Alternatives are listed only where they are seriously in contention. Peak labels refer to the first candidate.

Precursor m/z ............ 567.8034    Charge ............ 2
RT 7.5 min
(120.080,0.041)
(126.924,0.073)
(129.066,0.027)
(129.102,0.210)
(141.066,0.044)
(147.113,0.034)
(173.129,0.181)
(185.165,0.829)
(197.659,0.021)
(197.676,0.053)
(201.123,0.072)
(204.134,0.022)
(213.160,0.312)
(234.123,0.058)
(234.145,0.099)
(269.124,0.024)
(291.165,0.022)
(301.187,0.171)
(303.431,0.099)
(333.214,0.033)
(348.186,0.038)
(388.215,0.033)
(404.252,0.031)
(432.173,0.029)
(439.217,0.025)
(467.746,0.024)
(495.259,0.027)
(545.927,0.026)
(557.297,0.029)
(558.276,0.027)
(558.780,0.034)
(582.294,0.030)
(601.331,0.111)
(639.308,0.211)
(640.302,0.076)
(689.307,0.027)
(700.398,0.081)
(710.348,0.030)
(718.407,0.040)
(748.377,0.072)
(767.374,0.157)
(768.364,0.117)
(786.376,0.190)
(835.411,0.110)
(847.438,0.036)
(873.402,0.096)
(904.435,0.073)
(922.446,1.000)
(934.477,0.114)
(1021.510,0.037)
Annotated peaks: 147.113 y(1) +K, 234.145 y(2) +S, 333.214 y(3) +V, 404.252 y(4) +A, 748.377 y(7) +SQE, 835.411 y(8) +S, 922.446 y(9) +S, 1021.510 y(10) +V, 213.160 b(2) +LV, 129.102 y(1)-H2O, 904.435 y(9)-H2O, 185.165 a(2), 432.173 int SSQE
Proposed peptide: LVSSSQEAVSK
Estimated probability: 99%
Calculated mass: 1133.5928 Da; Precursor mass error: -0.5 ppm; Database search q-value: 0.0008; Neutral mass: 1133.592 Da; Order taken from the database: S5-E7

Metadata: Digestion of the proteins employed trypsin. Fragmentation: HCD.